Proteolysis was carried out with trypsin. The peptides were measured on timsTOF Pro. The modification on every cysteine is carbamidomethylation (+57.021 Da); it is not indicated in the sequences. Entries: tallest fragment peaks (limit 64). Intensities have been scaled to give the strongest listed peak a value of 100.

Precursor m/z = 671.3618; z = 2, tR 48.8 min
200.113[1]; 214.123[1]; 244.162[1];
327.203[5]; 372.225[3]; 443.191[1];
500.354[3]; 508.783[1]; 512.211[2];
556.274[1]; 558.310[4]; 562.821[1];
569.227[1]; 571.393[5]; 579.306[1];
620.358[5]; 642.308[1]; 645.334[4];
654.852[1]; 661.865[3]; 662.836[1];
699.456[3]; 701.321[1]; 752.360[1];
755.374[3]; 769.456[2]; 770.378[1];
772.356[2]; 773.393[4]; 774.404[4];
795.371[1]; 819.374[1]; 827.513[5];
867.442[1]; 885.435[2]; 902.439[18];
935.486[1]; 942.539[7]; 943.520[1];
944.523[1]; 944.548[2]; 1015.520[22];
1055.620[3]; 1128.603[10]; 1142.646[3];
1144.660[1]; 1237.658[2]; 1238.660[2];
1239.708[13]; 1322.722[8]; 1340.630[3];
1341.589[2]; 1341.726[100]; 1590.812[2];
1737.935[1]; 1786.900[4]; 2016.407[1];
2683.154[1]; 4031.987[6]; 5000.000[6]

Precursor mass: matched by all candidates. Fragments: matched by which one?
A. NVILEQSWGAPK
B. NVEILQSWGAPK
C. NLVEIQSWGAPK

Option A: NVILEQSWGAPK.

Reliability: 99%
Fragment matches: b2 = 214.123 | y2 = 244.162 | b3 = 327.203 | y4 = 372.225 | y5 = 558.310 | y6 = 645.334 | y7-H2O = 755.374 | y7 = 773.393 | y8 = 902.439 | y9 = 1015.520 | y10 = 1128.603
Likely co-fragmented peptide: TPSLDQQAIIVR/2 at m/z 670.88, with y4 = 500.354 | y5 = 571.393 | b6 = 642.308 | y6 = 699.456 | y7 = 827.513 | y8 = 942.539 | y9 = 1055.620 | y10 = 1142.646 | y11 = 1239.708